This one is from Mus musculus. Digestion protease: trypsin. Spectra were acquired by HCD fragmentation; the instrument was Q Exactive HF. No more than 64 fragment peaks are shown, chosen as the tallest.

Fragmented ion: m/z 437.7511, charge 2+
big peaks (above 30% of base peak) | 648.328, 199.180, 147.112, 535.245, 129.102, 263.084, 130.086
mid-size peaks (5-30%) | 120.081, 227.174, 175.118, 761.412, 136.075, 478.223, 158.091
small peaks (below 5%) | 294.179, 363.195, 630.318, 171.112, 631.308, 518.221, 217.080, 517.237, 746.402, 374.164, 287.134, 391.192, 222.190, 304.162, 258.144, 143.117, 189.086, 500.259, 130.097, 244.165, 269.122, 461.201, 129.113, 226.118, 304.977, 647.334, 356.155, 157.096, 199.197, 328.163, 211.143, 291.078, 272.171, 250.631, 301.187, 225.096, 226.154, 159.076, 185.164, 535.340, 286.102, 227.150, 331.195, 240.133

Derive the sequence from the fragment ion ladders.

Precursor at m/z 437.7511 and 2+, hence neutral mass 873.488 Da.

y ladder, starting at 19.018 for water plus a proton, read from the C-terminus:
y1 175.118: +156.100 = R
y2 304.162: +129.044 = E
y3 391.192: +87.030 = S
y4 478.223: +87.031 = S
y5 535.245: +57.022 = G
y6 648.328: +113.083 = L/I
y7 761.412: +113.084 = L/I
Last y -> MH+ (whole peptide): 113.08 = L/I

Peptide: LLLGSSER | calculated mass: 873.492 Da. The mass differences alone cannot distinguish L from I.

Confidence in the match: confident, 99%
Ions assigned:
175.118  y1
304.162  y2
391.192  y3
478.223  y4
535.245  y5
648.328  y6
761.412  y7
227.174  b2
158.091  y1-NH3
287.134  y2-NH3
374.164  y3-NH3
461.201  y4-NH3
517.237  y5-H2O
518.221  y5-NH3
630.318  y6-H2O
631.308  y6-NH3
199.180  a2
143.117  int. LG-CO
171.112  int. LG
189.086  int. SE-CO
217.080  int. SE
240.133  int. LGS-H2O
258.144  int. LGS
129.113  Imm-R